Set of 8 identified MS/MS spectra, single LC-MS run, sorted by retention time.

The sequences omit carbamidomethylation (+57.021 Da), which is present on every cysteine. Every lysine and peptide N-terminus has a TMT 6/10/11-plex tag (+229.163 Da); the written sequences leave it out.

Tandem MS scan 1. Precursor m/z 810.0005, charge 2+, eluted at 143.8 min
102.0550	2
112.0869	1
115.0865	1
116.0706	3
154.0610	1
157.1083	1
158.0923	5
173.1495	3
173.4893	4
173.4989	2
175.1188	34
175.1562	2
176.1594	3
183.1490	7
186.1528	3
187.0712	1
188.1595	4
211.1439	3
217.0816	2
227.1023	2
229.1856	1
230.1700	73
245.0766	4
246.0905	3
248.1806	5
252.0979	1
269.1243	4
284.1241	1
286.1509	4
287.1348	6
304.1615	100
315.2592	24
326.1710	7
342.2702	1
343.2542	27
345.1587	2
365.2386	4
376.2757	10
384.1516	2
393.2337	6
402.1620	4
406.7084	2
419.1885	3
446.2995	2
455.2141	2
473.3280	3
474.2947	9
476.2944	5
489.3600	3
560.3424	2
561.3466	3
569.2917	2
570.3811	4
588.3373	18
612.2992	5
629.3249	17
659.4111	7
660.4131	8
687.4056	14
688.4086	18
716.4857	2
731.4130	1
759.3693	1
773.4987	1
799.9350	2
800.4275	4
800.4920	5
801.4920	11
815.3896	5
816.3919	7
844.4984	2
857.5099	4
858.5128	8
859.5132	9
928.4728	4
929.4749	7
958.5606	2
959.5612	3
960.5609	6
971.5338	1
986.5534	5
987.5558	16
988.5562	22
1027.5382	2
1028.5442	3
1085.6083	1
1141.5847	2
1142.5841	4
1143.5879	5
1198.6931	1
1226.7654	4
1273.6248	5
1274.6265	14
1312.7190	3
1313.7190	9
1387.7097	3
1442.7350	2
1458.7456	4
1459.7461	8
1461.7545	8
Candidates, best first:
1. YPVNSINILK	90%
Explained intensity: 16%
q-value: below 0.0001
Labelled peaks: 376.2757 y1, 489.3600 y2, 716.4857 y4, 1226.7654 y9, 393.2337 b1, 365.2386 a1, 801.4920 prec-NH3(2+), 230.1700 cleaved tag

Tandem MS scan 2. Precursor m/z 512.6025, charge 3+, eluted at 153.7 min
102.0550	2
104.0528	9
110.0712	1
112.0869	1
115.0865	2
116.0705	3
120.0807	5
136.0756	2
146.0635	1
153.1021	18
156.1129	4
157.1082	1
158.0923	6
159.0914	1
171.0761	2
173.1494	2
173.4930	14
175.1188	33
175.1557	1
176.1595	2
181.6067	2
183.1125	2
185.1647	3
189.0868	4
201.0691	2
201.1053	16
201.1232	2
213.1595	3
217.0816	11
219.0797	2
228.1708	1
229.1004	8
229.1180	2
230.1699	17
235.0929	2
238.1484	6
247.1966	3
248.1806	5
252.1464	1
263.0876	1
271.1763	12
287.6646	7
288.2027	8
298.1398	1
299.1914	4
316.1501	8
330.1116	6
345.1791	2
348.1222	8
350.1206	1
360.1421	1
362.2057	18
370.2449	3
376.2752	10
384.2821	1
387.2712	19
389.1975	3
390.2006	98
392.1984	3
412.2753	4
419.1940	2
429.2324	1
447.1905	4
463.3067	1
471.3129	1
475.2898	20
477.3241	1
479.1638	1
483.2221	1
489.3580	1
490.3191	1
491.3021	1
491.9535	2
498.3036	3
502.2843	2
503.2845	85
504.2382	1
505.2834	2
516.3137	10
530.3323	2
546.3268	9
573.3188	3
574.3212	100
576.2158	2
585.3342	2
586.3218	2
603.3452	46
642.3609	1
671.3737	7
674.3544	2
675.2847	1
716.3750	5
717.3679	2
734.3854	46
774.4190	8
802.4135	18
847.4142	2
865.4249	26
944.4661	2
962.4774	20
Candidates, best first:
1. CLAPMMSEVLR	99%
Explained intensity: 84%
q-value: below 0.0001
Labelled peaks: 175.1188 y1, 288.2027 y2, 387.2712 y3, 516.3137 y4, 603.3452 y5, 734.3854 y6, 865.4249 y7, 962.4774 y8, 345.1791 y9(3+), 390.2006 b1, 503.2845 b2, 574.3212 b3, 671.3737 b4, 802.4135 b5, 157.1082 y1-H2O, 158.0923 y1-NH3, 271.1763 y2-NH3, 370.2449 y3-NH3, 498.3036 y4-H2O, 585.3342 y5-H2O, 586.3218 y5-NH3, 716.3750 y6-H2O, 847.4142 y7-H2O, 944.4661 y8-H2O, 362.2057 a1, 475.2898 a2, 546.3268 a3, 774.4190 a5, 185.1647 int VL-CO, 189.0868 int SE-CO, 201.0691 int MS-H2O, 201.1053 int PM-CO, 201.1232 int EV-CO, 213.1595 int VL, 217.0816 int SE, 219.0797 int MS, 229.1004 int PM, 229.1180 int EV, 235.0929 int MM-CO, 263.0876 int MM, 298.1398 int SEV-H2O, 316.1501 int SEV, 330.1116 int MSE-H2O, 348.1222 int MSE, 350.1206 int MMS, 360.1421 int PMM, 429.2324 int SEVL, 447.1905 int MSEV, 479.1638 int MMSE, 576.2158 int PMMSE, 675.2847 int PMMSEV, 102.0550 E immonium, 104.0528 M immonium, 112.0869 R-NH3 immonium, 230.1699 cleaved tag

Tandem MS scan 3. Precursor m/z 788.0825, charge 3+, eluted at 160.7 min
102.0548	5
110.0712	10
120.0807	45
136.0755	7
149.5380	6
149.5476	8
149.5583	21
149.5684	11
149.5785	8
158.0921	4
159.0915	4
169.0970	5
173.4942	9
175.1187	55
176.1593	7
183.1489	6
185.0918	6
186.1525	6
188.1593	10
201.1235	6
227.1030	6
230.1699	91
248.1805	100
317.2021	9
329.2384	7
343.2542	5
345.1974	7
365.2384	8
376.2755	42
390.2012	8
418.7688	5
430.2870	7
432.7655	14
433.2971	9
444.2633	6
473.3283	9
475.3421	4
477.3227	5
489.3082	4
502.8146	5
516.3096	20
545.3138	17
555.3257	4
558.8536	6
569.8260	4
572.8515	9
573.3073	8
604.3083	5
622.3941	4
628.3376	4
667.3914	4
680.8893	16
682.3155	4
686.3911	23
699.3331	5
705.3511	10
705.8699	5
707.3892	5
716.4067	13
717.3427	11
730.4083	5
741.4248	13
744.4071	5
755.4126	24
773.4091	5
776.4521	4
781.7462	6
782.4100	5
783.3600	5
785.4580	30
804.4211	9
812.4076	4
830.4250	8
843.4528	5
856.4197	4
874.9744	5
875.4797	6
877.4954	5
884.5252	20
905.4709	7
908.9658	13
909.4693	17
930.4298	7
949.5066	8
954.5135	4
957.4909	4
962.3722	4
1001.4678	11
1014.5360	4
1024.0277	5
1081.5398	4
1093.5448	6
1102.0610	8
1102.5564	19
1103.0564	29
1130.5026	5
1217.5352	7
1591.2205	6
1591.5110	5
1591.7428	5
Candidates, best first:
1. VDEIVVLSGDNSTVTSEVNR	98%
Explained intensity: 27%
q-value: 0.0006
From protein: Flotillin (FLOT2, A0A8D0UCX3)
Labelled peaks: 175.1187 y1, 604.3083 y5, 705.3511 y6, 804.4211 y7, 905.4709 y8, 329.2384 b1, 444.2633 b2, 573.3073 b3, 686.3911 b4, 785.4580 b5, 884.5252 b6, 158.0921 y1-NH3, 545.3138 a3, 782.4100 prec-NH3(3+), 102.0548 E immonium, 230.1699 cleaved tag
Probable second peptide in the scan: SLDKEISEAFTSTGFDR, charge 3, m/z 787.75; its peaks: 430.2870 b2, 682.3155 y6, 783.3600 y7, 930.4298 y8, 1001.4678 y9, 1130.5026 y10, 1217.5352 y11

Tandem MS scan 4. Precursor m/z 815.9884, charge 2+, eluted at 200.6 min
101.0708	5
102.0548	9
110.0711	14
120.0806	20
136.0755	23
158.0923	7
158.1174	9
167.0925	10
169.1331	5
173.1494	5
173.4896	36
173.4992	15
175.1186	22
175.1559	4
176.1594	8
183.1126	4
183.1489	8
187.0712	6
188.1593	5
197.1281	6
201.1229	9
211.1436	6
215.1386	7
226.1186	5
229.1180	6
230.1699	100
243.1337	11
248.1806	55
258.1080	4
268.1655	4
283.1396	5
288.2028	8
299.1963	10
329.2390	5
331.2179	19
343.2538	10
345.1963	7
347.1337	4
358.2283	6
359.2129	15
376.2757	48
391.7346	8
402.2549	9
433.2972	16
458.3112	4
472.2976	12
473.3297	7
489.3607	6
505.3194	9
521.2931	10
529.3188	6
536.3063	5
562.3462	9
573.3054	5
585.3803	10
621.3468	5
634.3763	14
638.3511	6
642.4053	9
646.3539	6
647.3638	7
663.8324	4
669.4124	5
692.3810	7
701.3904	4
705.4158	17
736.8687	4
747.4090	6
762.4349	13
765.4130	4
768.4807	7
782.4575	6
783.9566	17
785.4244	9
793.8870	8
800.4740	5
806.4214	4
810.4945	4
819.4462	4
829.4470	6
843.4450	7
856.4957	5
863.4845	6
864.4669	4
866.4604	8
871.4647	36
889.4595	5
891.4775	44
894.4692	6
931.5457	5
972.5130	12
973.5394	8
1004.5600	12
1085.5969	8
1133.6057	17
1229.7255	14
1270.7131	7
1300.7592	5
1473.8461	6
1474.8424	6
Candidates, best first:
1. TAPAVVYIEILGR	90%
Explained intensity: 21%
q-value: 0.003
From protein: Serine protease HTRA2, mitochondrial (HTRA2, A0A344X2S3)
Labelled peaks: 175.1186 y1, 458.3112 y4, 1229.7255 y11, 1300.7592 y12, 331.2179 b1, 402.2549 b2, 669.4124 b5, 768.4807 b6, 931.5457 b7, 158.0923 y1-NH3, 102.0548 E immonium, 136.0755 Y immonium, 230.1699 cleaved tag
Probable second peptide in the scan: QYLAGELEVELTPQGTLAER, charge 3, m/z 816.10; its peaks: 521.2931 b2, 634.3763 b3, 646.3539 y6, 705.4158 b4, 762.4349 b5, 871.4647 y8, 891.4775 b6, 972.5130 y9, 1004.5600 b7, 1085.5969 y10, 1133.6057 b8

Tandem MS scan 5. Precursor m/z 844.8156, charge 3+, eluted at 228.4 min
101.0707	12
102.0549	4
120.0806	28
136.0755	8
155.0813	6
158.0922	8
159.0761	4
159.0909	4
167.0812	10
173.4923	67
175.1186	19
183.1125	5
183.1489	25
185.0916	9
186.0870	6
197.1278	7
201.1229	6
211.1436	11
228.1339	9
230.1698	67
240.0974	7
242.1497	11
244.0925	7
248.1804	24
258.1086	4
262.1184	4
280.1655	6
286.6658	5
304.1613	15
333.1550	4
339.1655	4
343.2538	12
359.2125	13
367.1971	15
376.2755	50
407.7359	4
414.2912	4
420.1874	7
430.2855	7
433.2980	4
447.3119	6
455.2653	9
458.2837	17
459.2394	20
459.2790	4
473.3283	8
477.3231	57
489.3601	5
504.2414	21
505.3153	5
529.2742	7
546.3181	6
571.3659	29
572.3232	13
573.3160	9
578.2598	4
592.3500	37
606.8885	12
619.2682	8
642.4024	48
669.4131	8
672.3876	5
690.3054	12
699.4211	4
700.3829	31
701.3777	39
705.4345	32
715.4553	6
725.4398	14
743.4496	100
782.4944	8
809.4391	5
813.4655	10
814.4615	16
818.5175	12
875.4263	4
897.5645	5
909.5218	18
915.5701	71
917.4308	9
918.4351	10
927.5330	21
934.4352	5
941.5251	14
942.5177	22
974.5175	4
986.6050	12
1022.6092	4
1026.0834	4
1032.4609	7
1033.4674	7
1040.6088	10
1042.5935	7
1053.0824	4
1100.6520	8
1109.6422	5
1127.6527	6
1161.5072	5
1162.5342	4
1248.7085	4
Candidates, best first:
1. EVLATPSLSASFNAPLLDTK	99%
Explained intensity: 55%
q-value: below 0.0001
Labelled peaks: 376.2755 y1, 477.3231 y2, 592.3500 y3, 705.4345 y4, 818.5175 y5, 915.5701 y6, 986.6050 y7, 1100.6520 y8, 359.2125 b1, 458.2837 b2, 571.3659 b3, 642.4024 b4, 743.4496 b5, 927.5330 b7, 1040.6088 b8, 1127.6527 b9, 897.5645 y6-H2O, 725.4398 b5-H2O, 909.5218 b7-H2O, 1022.6092 b8-H2O, 1109.6422 b9-H2O, 430.2855 a2, 715.4553 a5, 158.0922 int NA-CO, 159.0761 int SA, 167.0812 int PS-H2O, 183.1125 int SL-H2O, 183.1489 int PL-CO, 185.0916 int PS, 186.0870 int NA, 201.1229 int SL, 211.1436 int PL, 262.1184 int FN, 333.1550 int FNA, 420.1874 int ASFN, 102.0549 E immonium, 120.0806 F immonium, 230.1698 cleaved tag
Probable second peptide in the scan: NDLQLQVQAEQDNLADAEER, charge 3, m/z 843.42; its peaks: 175.1186 y1, 304.1613 y2, 459.2394 b2, 504.2414 y4, 572.3232 b3, 619.2682 y5, 690.3054 y6, 700.3829 b4, 813.4655 b5, 917.4308 y8, 941.5251 b6, 1032.4609 y9

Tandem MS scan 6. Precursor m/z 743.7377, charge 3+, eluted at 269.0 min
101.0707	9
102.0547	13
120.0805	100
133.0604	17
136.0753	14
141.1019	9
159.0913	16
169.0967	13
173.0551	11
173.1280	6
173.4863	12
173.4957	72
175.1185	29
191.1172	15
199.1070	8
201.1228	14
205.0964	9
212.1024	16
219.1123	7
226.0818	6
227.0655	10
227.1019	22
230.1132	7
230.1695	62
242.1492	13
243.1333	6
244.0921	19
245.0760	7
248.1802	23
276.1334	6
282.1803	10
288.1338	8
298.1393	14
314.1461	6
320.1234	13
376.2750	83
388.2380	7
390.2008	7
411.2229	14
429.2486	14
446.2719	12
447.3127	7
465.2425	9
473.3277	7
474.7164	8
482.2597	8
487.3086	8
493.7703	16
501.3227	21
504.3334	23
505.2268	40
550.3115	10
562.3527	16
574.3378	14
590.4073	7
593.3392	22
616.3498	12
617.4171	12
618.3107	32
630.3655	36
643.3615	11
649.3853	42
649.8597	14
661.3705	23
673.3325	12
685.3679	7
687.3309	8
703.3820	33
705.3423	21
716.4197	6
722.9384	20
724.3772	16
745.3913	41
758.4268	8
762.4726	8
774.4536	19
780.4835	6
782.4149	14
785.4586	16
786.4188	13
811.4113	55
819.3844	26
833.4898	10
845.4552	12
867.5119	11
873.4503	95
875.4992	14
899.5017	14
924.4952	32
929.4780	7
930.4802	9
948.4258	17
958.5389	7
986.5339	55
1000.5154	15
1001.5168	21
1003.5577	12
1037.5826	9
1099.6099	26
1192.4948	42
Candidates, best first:
1. SGSLSLTQFADMISWK	99%
Explained intensity: 26%
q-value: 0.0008
Labelled peaks: 376.2750 y1, 562.3527 y2, 649.3853 y3, 762.4726 y4, 574.3378 b4, 661.3705 b5, 774.4536 b6, 875.4992 b7, 1003.5577 b8, 643.3615 b5-H2O, 986.5339 b8-NH3, 101.0707 Q immonium, 120.0805 F immonium, 159.0913 W immonium, 230.1695 cleaved tag
Probable second peptide in the scan: CDLSNEEDILSMFSAIR, charge 3, m/z 743.69; its peaks: 175.1185 y1, 446.2719 y4, 505.2268 b2, 593.3392 y5, 618.3107 b3, 705.3423 b4, 724.3772 y6, 811.4113 y7, 819.3844 b5, 924.4952 y8, 948.4258 b6, 1037.5826 y9, 1192.4948 b8

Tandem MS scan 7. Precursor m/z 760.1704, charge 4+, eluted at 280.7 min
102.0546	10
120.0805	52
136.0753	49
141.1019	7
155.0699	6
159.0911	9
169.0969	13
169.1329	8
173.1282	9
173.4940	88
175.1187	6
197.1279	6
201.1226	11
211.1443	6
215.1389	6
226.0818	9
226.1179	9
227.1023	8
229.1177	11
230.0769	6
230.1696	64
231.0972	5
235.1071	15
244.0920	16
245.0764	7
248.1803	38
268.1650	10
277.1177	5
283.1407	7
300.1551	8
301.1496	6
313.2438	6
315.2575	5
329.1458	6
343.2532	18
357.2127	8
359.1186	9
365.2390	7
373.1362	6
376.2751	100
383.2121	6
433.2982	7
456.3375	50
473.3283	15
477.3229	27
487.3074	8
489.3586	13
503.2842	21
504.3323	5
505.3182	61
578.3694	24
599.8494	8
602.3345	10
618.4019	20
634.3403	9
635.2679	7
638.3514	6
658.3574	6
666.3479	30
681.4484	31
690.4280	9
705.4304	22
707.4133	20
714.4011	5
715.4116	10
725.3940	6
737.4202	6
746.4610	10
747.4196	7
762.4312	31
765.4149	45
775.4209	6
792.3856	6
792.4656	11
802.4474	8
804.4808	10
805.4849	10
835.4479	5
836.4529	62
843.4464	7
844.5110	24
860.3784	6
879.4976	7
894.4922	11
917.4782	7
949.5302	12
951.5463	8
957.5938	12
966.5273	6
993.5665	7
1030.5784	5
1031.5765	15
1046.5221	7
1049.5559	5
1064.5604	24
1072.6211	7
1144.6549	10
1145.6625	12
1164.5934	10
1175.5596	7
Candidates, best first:
1. LLPQYLDQDLYAVINGGVEETTK	99%
Explained intensity: 34%
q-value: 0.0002
Labelled peaks: 376.2751 y1, 477.3229 y2, 578.3694 y3, 707.4133 y4, 836.4529 y5, 1049.5559 y8, 343.2532 b1, 456.3375 b2, 681.4484 b4, 844.5110 b5, 957.5938 b6, 1072.6211 b7, 315.2575 a1, 359.1186 int DQD, 102.0546 E immonium, 136.0753 Y immonium, 230.1696 cleaved tag

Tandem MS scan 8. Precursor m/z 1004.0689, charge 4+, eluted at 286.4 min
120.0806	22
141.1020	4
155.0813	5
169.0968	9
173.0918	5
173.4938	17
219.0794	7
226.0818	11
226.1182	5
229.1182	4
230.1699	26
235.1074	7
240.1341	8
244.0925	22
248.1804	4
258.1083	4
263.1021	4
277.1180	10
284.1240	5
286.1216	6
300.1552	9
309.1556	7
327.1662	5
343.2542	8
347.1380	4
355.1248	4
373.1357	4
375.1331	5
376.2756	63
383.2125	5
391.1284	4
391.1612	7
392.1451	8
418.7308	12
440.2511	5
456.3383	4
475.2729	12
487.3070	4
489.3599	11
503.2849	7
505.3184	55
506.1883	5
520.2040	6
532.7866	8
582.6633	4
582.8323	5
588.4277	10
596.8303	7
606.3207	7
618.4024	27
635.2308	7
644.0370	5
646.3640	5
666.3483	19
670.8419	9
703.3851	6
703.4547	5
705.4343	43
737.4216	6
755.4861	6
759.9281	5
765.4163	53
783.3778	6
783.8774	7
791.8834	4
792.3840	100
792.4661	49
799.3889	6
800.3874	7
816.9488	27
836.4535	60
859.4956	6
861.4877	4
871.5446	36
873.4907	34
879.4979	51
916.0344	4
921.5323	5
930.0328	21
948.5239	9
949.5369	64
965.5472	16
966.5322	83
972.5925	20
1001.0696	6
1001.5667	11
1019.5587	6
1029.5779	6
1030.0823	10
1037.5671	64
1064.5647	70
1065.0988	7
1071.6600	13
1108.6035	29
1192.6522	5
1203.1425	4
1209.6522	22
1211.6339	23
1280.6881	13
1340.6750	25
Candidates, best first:
1. LLLADENGHVGGLNLLAAGAM[Oxidation]AGVPAASLVTPADVIK	99%
Explained intensity: 25%
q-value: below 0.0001
From protein: Solute carrier family 25 member 12 (SLC25A12, A0A8D1PGY1)
Labelled peaks: 376.2756 y1, 489.3599 y2, 588.4277 y3, 703.4547 y4, 871.5446 y6, 972.5925 y7, 1071.6600 y8, 343.2542 b1, 456.3383 b2, 755.4861 b5, 1192.6522 b9, 596.8303 b9(2+), 646.3640 b10(2+), 703.3851 b12(2+), 759.9281 b13(2+), 816.9488 b14(2+), 873.4907 b15(2+), 930.0328 b16(2+), 965.5472 b17(2+), 1001.0696 b18(2+), 1029.5779 b19(2+), 1065.0988 b20(2+), 240.1341 int PAA, 284.1240 int PAD, 300.1552 int LAD, 327.1662 int PAAS, 347.1380 int AGAM[Oxidation], 440.2511 int PAASL, 230.1699 cleaved tag, 1001.5667 b18(2+) 13C, 1030.0823 b19(2+) 13C

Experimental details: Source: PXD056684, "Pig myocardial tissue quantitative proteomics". Sample from Sus scrofa domesticus. Sample conditions: strain: Large White; material: myocardial tissue. Protein cleavage by trypsin. Mass spectrometer: Orbitrap Fusion. Fragmentation method: HCD.